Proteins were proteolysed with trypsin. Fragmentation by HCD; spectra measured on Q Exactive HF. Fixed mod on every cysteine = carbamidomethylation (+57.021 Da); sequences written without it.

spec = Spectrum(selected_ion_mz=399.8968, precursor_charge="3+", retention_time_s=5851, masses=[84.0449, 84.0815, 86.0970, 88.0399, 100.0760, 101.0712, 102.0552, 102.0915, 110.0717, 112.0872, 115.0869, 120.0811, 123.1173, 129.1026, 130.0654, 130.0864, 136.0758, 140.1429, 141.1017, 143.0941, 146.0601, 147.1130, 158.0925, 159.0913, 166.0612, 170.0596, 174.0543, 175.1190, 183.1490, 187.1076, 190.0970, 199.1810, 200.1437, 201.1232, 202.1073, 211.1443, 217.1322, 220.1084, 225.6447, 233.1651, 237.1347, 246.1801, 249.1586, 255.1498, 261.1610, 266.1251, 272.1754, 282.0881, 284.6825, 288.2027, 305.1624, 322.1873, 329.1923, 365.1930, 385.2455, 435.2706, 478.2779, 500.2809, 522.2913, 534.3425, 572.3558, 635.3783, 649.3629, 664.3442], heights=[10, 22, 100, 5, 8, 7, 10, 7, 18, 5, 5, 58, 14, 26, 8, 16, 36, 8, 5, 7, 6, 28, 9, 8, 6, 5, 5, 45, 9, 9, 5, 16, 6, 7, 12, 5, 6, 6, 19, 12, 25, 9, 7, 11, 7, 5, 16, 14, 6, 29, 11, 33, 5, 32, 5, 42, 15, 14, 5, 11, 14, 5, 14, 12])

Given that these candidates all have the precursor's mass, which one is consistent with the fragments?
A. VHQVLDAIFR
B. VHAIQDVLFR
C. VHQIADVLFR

C, that is, VHQIADVLFR. For the b and y ions, the match counts are 5 for A, 7 for B and 9 for C.

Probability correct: 0.99
Ions assigned: 175.1190 [y_1], 322.1873 [y_2], 435.2706 [y_3], 534.3425 [y_4], 649.3629 [y_5], 237.1347 [b_2], 365.1930 [b_3], 478.2779 [b_4], 664.3442 [b_6], 158.0925 [y_1-NH3], 305.1624 [y_2-NH3], 233.1651 [internal-LF-CO], 261.1610 [internal-LF], 266.1251 [internal-HQ], 84.0449 [immonium Q-NH3], 86.0970 [immonium L/I], 88.0399 [immonium D], 101.0712 [immonium Q], 110.0717 [immonium H], 112.0872 [immonium R-NH3], 120.0811 [immonium F]